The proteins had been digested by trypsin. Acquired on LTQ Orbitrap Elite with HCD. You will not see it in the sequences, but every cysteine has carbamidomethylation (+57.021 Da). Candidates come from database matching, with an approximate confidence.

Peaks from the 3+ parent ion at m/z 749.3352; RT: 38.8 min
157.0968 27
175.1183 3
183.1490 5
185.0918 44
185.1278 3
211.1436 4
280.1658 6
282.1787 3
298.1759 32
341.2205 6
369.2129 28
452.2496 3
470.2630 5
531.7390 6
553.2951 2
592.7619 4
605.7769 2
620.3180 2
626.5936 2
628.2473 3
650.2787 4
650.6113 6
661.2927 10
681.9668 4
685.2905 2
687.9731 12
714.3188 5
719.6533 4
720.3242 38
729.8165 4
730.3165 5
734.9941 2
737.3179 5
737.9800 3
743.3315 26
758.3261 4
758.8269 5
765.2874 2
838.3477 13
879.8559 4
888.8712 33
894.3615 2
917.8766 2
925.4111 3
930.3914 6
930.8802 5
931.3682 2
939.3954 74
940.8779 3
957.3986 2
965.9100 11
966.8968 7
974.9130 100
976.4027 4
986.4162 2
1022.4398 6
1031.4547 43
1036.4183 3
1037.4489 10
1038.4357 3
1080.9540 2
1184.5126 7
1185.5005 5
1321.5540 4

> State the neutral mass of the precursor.
A neutral mass of 2244.984 Da follows from (m/z − 1.00728) × 3.

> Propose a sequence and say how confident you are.
SPIATTCGHHFCEQCAITR, probability 99%

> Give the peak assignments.
157.0968  a2
175.1183  y1
183.1490  int(PI-28)
185.0918  b2
185.1278  int(IA)
211.1436  int(PI)
280.1658  b3-18
282.1787  int(PIA)
298.1759  b3
341.2205  a4
369.2129  b4
452.2496  b5-18
470.2630  b5
531.7390  b10(2+)
553.2951  b6-18
592.7619  y9(2+)
620.3180  y5
650.2787  y16(3+)
650.6113  y16(3+)+i
661.2927  y10(2+)
685.2905  b12(2+)
687.9731  y17(3+)
720.3242  y18(3+)
729.8165  y11(2+)
730.3165  y11(2+)+i
743.3315  precursor-18(3+)
758.3261  y12(2+)
758.8269  y12(2+)+i
838.3477  y13(2+)
888.8712  y14(2+)
925.4111  b9
930.3914  y15-18(2+)
930.8802  y15-17(2+)
939.3954  y15(2+)
965.9100  y16-18(2+)
974.9130  y16(2+)
1031.4547  y17(2+)
1037.4489  y8
1184.5126  y9